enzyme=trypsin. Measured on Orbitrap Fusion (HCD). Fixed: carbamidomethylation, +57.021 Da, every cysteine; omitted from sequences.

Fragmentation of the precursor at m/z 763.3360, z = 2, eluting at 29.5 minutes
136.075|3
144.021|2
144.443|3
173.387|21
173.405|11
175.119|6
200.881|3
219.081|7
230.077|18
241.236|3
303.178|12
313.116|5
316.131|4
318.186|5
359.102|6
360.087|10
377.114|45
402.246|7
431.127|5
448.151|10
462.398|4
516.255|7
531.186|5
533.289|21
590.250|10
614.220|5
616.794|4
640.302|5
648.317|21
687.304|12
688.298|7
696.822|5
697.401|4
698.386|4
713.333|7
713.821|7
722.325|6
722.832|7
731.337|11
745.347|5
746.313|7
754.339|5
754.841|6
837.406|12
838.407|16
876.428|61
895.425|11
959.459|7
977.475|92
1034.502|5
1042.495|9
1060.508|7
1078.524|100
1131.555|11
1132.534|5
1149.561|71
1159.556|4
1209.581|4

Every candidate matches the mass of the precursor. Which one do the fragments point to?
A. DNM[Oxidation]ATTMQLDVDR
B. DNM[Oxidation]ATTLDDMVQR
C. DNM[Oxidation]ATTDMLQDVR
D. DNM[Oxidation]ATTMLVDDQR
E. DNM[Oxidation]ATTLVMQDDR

Answer: B
Matched b and y fragment ions: 8 for A, 12 for B, 8 for C, 9 for D and 8 for E.

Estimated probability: 99%
Interpreted peaks: y1 = 175.119 | internal M[Oxidation]A = 219.081 | b2 = 230.077 | y2 = 303.178 | b3-CH4SO = 313.116 | b3-H2O = 359.102 | b3-NH3 = 360.087 | b3 = 377.114 | y3 = 402.246 | b4-NH3 = 431.127 | b4 = 448.151 | b5-H2O = 531.186 | y4 = 533.289 | y5 = 648.317 | y12-H2O 2+ = 696.822 | precursor-CH4SO 2+ = 731.337 | precursor-H2O 2+ = 754.339 | precursor-H2O 2+ isotope = 754.841 | y7 = 876.428 | y8-H2O = 959.459 | y8 = 977.475 | y9-H2O = 1060.508 | y9 = 1078.524 | y10-H2O = 1131.555 | y10-NH3 = 1132.534 | y10 = 1149.561